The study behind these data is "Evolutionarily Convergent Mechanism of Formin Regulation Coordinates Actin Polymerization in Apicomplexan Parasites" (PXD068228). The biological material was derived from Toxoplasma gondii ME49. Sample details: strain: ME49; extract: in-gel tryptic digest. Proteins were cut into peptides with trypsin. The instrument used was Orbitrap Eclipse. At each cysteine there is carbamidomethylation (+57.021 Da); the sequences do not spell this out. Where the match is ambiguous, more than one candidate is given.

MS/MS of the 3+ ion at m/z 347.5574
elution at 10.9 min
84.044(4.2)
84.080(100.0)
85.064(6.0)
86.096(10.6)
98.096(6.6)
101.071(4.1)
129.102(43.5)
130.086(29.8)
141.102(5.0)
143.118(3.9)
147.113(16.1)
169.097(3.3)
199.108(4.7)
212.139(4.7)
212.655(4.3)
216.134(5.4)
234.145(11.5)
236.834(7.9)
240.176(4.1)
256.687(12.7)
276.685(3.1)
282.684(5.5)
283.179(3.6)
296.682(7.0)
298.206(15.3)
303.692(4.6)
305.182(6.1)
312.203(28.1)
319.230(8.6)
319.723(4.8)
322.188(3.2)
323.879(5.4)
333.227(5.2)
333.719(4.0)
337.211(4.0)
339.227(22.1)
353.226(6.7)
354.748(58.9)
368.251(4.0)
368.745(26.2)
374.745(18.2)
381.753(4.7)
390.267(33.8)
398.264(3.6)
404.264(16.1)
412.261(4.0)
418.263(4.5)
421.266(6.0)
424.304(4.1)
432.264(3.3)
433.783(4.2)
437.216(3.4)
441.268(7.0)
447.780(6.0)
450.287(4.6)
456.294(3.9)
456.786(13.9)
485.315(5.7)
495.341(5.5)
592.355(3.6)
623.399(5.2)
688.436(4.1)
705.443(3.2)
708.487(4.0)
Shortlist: {"APRK[+42.0470]QLASK": "85%", "another sequence or form": "15%"}
Elemental formula: C46H85N15O12
Theoretical neutral mass: 1039.6502 Da
Precursor mass error: +0.2 ppm
Explained intensity: 51%
Cleavages seen: 7 of 8
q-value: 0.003
Precursor neutral mass: 1039.650 Da
Order taken from the database: R3-K4
Fragment ions: y1 = 147.113, y2 = 234.145, y3 = 305.182, y4 = 418.263, y8++ = 485.315, y8+++ = 323.879, b2 = 169.097, b4 = 495.341, b5 = 623.399, b5++ = 312.203, b6++ = 368.745, b7++ = 404.264, b8++ = 447.780, y1-H2O = 129.102, y1-NH3 = 130.086, y2-H2O = 216.134, b5-NH3++ = 303.692, a2 = 141.102, int(PRK[+42.0470]) = 424.304, imm(Q-NH3) = 84.044, imm(K-NH3) = 84.080, imm(L/I) = 86.096, imm(Q) = 101.071